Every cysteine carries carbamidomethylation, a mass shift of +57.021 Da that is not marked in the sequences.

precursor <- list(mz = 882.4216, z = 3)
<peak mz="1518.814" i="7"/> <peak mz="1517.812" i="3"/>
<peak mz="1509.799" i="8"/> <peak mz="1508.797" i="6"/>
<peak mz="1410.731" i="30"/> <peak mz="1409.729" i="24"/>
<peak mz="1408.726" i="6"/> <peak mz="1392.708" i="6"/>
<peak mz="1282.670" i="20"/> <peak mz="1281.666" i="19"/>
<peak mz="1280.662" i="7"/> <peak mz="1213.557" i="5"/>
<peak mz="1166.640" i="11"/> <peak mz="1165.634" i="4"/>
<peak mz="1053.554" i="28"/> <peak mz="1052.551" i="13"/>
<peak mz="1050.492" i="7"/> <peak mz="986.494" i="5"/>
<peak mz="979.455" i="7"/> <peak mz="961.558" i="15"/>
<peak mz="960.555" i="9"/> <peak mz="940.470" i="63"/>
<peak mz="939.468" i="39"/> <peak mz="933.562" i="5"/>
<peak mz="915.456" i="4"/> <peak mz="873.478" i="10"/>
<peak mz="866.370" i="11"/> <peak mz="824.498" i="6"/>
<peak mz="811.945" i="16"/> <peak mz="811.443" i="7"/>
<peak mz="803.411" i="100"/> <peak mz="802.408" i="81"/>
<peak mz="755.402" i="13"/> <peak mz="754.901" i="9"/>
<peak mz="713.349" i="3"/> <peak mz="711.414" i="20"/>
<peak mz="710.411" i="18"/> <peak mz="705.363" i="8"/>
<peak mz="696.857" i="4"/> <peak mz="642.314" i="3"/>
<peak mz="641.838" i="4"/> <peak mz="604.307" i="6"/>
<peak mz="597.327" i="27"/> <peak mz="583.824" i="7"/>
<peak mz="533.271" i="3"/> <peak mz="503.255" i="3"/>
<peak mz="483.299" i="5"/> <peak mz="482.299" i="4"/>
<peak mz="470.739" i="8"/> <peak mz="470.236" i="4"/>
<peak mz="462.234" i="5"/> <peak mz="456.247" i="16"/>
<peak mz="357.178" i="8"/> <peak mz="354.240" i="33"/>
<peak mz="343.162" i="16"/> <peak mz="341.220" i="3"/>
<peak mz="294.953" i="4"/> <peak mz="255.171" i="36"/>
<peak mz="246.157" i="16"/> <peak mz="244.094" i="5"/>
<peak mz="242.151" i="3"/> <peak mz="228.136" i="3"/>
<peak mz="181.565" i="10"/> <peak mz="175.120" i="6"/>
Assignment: GADTNTPLEYLSK[Acetyl]YAIDM[Oxidation]TEQAR
Chance of being right: 80%
Runners-up: [Acetyl]-GADTNTPLEYLSKYAIDM[Oxidation]TEQAR (prob. 5%)
Same sequence; the site is what is uncertain.
Organism: Saccharomyces cerevisiae
Observed mass: 2644.243 Da
What each peak is for the first candidate: 175.12 y1, 244.09 b3, 246.16 y2, 503.26 y4, 604.31 y5, 866.37 y7, 915.46 y8-CH4SO, 979.46 y8, 986.49 y9-CH4SO, 1050.49 y9, 1213.56 y10

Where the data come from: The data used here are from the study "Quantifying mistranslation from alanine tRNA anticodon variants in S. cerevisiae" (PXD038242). The sample was taken from Saccharomyces cerevisiae. Proteins were cut into peptides with trypsin. Measured on Orbitrap Eclipse (HCD).